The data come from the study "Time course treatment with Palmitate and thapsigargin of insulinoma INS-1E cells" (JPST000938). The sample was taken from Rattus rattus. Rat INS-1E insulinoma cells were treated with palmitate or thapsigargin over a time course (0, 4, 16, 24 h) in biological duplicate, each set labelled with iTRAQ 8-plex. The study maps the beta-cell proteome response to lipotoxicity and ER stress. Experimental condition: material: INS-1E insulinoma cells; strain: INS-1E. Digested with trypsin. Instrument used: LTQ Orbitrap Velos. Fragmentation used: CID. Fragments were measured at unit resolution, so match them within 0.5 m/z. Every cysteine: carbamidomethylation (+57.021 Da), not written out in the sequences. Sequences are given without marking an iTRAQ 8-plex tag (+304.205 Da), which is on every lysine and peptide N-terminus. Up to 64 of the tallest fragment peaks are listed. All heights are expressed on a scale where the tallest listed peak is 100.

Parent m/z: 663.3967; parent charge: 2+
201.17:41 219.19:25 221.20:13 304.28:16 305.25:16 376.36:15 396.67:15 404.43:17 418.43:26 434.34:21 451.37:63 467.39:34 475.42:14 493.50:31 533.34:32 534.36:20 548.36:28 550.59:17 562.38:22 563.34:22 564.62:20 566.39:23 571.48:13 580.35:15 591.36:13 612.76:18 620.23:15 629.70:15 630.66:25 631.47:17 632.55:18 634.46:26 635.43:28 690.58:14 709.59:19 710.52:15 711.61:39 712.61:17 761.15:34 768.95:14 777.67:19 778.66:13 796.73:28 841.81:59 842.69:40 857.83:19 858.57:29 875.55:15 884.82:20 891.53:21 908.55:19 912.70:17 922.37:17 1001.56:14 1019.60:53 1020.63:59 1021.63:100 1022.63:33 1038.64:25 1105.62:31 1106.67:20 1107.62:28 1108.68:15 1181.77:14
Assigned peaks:
ion	m/z
y1	451.37
y3	635.43
y2	548.36
b1	418.43
b3	562.38
y6-NH3	891.53
y1-NH3	434.34
y6	908.55
b6	875.55
b2	475.42
Candidate: IGSESPK (45%); LGSESPK (45%)
The sequence fits with Ile and with Leu.
Precursor neutral mass: 1324.779 Da